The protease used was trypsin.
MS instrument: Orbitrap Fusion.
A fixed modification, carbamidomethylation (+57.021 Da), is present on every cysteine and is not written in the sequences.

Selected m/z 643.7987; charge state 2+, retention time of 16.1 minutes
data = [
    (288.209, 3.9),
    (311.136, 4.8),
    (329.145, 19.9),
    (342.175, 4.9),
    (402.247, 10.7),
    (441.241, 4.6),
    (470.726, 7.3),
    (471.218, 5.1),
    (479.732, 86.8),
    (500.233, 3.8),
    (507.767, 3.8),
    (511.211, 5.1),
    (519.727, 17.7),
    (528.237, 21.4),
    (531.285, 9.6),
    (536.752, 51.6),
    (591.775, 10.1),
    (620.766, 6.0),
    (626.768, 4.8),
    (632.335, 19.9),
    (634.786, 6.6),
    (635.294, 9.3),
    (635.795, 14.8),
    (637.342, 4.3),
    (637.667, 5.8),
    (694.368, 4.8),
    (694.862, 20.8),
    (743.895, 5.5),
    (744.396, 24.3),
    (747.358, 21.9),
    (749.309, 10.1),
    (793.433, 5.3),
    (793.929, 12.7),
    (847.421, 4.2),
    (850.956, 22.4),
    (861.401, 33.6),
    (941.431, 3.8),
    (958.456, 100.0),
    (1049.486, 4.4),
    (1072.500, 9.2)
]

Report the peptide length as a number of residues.
Number of residues: 11.

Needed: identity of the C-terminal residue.
R (arginine).

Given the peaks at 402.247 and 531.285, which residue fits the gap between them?
The separation is 129.038, consistent with glutamate (E) at residue mass 129.043.

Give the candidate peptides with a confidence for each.
  DVNPNDTENIR - 0.99

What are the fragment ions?
* 958.46 = y8
* 479.73 = y8++
* 536.75 = y9++
* 861.40 = y7
* 747.36 = y6
* 528.24 = y9-NH3++
* 632.34 = y5
* 329.15 = b3
* 402.25 = y3
* 531.29 = y4
* 635.29 = precursor-NH3++
* 1072.50 = y9
* 470.73 = y8-H2O++
* 471.22 = y8-NH3++
* 311.14 = b3-H2O
* 941.43 = y8-NH3